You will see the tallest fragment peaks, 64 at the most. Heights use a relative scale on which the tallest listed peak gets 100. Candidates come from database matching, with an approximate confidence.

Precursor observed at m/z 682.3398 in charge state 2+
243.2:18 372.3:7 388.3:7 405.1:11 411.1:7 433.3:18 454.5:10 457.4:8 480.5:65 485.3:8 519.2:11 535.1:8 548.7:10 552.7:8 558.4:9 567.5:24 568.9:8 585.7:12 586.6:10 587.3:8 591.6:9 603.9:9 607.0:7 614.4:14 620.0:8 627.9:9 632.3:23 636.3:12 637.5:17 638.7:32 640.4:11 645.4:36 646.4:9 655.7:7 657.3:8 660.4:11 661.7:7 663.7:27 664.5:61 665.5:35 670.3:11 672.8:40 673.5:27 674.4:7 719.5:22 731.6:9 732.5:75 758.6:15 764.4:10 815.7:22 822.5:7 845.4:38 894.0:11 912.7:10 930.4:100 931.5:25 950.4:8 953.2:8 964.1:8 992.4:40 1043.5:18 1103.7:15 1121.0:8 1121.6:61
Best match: IEEFLSSFEEK[+6.0201] (very strong)
Chemical formula: C56[13C]6H92N12O22
Theoretical neutral mass: 1362.6650 Da
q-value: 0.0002
Protein: Nardilysin (Nrdc, Q8BHG1)
Order taken from the database: I1-E2, E9-K11
Peak labels: 243.2 b2, 372.3 b3, 411.1 y3, 519.2 b4, 558.4 y4, 614.4 b5-18, 632.3 b5, 645.4 y5, 646.4 y5 isotope, 672.8 prec-18^2, 719.5 b6, 732.5 y6, 845.4 y7, 992.4 y8, 1103.7 y9-18, 1121.6 y9

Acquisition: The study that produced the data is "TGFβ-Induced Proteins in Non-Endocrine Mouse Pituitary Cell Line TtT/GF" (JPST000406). Organism(s): Mus musculus. Sample conditions: strain: TtT/GF; material: cultured cells; silac mix: vehicle (light) and SB431542 TGFβ receptor I inhibitor (heavy); fraction: fraction 2. Enzymatic digestion was performed using trypsin. What were the spectra measured on? LTQ Orbitrap. Expect fragment mass errors of up to 0.5 m/z.